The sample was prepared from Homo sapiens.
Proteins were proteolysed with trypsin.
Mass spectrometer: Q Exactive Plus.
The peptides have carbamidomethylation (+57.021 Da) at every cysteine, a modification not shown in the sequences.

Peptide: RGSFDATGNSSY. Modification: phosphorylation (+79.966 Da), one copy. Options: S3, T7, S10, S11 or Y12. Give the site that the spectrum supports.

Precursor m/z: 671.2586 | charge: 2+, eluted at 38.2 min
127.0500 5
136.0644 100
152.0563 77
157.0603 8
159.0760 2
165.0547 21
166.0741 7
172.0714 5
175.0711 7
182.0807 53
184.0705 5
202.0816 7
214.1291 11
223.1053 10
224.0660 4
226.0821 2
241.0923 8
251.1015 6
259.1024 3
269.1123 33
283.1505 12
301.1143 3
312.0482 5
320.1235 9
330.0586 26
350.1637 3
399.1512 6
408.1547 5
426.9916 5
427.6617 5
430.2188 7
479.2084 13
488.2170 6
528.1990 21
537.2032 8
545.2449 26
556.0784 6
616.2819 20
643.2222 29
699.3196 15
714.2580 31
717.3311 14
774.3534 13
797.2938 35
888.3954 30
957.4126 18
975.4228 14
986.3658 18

There is a fit between b5 at 643.2222 and b6 at 714.2580 and S3, and none between b5 at 643.2222 and b6 at 714.2580 and T7. Putting the modification on S3 matches b5 at 643.2222, b6 at 714.2580 and b9 at 986.3658; putting it on S10 does not. The fragment evidence, y2 at 269.1123, b5 at 643.2222 and b6 at 714.2580, agrees with S3 but not with S11. Assigned site S3: RGS[Phospho]FDATGNSSY.

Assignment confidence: high, 99%
Labelled peaks:
* 157.0603 = int(SS-H2O)
* 159.0760 = int(TG)
* 172.0714 = int(GN)
* 175.0711 = int(SS)
* 182.0807 = y1
* 184.0705 = int(NS-H2O)
* 202.0816 = int(NS)
* 214.1291 = b2
* 241.0923 = int(GNS-H2O)
* 251.1015 = y2-H2O
* 259.1024 = int(GNS)
* 269.1123 = y2
* 283.1505 = b3-H3PO4
* 399.1512 = b7-H2O^2
* 408.1547 = b7^2
* 427.6617 = b8-H2O^2
* 430.2188 = b4-H3PO4
* 488.2170 = b10-H3PO4^2
* 528.1990 = b4
* 537.2032 = b10^2
* 545.2449 = b5-H3PO4
* 616.2819 = b6-H3PO4
* 643.2222 = b5
* 714.2580 = b6
* 717.3311 = b7-H3PO4
* 774.3534 = b8-H3PO4
* 797.2938 = b7-H2O
* 888.3954 = b9-H3PO4
* 975.4228 = b10-H3PO4
* 986.3658 = b9